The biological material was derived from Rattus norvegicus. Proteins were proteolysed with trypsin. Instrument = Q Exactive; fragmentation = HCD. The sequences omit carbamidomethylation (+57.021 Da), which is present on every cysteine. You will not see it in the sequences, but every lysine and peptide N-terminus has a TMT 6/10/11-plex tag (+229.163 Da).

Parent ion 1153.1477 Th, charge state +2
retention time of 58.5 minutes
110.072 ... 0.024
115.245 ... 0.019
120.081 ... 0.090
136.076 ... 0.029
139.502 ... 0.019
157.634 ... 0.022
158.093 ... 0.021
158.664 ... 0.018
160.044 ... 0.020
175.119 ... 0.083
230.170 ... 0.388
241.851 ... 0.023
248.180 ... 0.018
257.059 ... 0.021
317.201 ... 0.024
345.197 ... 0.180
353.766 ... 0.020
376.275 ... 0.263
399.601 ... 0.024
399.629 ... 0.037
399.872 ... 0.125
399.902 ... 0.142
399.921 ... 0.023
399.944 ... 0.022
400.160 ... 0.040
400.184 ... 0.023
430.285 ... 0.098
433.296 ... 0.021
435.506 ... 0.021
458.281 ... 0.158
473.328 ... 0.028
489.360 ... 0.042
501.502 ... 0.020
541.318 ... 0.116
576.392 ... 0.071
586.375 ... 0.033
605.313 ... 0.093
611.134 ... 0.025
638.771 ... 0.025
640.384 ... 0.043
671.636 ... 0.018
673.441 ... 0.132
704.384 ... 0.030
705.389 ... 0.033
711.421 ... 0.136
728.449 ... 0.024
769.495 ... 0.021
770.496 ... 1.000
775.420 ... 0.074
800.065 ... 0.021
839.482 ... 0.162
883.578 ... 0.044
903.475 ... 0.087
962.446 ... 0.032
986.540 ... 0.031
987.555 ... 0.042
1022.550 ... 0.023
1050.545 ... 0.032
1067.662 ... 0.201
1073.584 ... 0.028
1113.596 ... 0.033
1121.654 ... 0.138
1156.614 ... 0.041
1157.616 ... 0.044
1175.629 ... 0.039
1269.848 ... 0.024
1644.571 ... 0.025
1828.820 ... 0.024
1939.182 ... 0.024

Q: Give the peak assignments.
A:
  770.496 y5
  230.170 intact tag
  376.275 y1
  1067.662 y8
  345.197 b1
  839.482 b6-64
  458.281 b2
  711.421 b5-64
  673.441 y4
  541.318 b3-64
  430.285 a2
  605.313 b3
  120.081 immonium F
  903.475 b6
  775.420 b5
  576.392 y3
  883.578 y6
  640.384 b4-64
  489.360 y2
  1050.545 b7
  704.384 b4
  1073.584 b8-64
  317.201 a1
  1022.550 a7

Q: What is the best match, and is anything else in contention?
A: DLM[+15.9949]VAQFSTPSLPPSLK (confidence 0.99)